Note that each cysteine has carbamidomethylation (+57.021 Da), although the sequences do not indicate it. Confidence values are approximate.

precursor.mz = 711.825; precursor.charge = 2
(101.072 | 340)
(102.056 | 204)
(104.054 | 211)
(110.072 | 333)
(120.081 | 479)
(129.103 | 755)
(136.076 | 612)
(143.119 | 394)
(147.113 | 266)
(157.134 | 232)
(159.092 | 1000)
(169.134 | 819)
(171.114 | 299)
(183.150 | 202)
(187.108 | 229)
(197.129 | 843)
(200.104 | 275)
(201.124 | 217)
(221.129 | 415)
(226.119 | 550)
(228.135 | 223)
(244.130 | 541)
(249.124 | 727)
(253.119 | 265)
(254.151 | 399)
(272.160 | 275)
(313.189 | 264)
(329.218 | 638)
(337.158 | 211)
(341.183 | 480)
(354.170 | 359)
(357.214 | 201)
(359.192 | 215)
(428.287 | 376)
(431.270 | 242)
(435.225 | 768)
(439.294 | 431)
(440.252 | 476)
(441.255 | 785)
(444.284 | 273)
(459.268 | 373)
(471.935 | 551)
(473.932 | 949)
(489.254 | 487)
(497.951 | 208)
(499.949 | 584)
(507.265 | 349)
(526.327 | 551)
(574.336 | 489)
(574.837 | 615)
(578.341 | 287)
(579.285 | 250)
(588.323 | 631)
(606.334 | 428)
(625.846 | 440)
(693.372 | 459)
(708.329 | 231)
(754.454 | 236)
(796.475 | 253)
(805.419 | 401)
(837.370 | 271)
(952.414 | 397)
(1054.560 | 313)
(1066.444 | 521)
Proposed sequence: VAWNDEEAREGF
How sure: highly likely
Mods: none
Formula: C62H87N17O22
Matched intensity: 15%
Cleavages seen: 6 of 11
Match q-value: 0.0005
Protein match: Propionyl-CoA carboxylase alpha chain, mitochondrial (NEMVEDRAFT_v1g171935, A7SLP5)
Neutral mass: 1421.635 Da
Order not fixed by the main ion series: V1-A2, A8-F12
Peak annotations:
(101.072 | 340) ?
(102.056 | 204) immonium E
(104.054 | 211) ?
(110.072 | 333) ?
(120.081 | 479) immonium F
(129.103 | 755) ?
(136.076 | 612) ?
(143.119 | 394) a2
(147.113 | 266) ?
(157.134 | 232) ?
(159.092 | 1000) immonium W
(169.134 | 819) ?
(171.114 | 299) b2
(183.150 | 202) ?
(187.108 | 229) ?
(197.129 | 843) ?
(200.104 | 275) ?
(201.124 | 217) ?
(221.129 | 415) ?
(226.119 | 550) ?
(228.135 | 223) ?
(244.130 | 541) ?
(249.124 | 727) ?
(253.119 | 265) ?
(254.151 | 399) ?
(272.160 | 275) ?
(313.189 | 264) ?
(329.218 | 638) ?
(337.158 | 211) ?
(341.183 | 480) ?
(354.170 | 359) ?
(357.214 | 201) ?
(359.192 | 215) ?
(428.287 | 376) ?
(431.270 | 242) ?
(435.225 | 768) ?
(439.294 | 431) ?
(440.252 | 476) ?
(441.255 | 785) ?
(444.284 | 273) ?
(459.268 | 373) ?
(471.935 | 551) ?
(473.932 | 949) ?
(489.254 | 487) ?
(497.951 | 208) ?
(499.949 | 584) ?
(507.265 | 349) ?
(526.327 | 551) ?
(574.336 | 489) ?
(574.837 | 615) ?
(578.341 | 287) ?
(579.285 | 250) y5
(588.323 | 631) ?
(606.334 | 428) ?
(625.846 | 440) ?
(693.372 | 459) ?
(708.329 | 231) y6
(754.454 | 236) ?
(796.475 | 253) ?
(805.419 | 401) ?
(837.370 | 271) y7
(952.414 | 397) y8
(1054.560 | 313) ?
(1066.444 | 521) y9

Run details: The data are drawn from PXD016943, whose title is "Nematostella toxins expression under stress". Biological source: Nematostella vectensis. Experimental condition: material: whole polyps (3 females pooled); strain: North Carolina population; treatment: control (20 °C, normal conditions). Enzyme: trypsin. MS2 spectra: HCD, acquired on Q Exactive.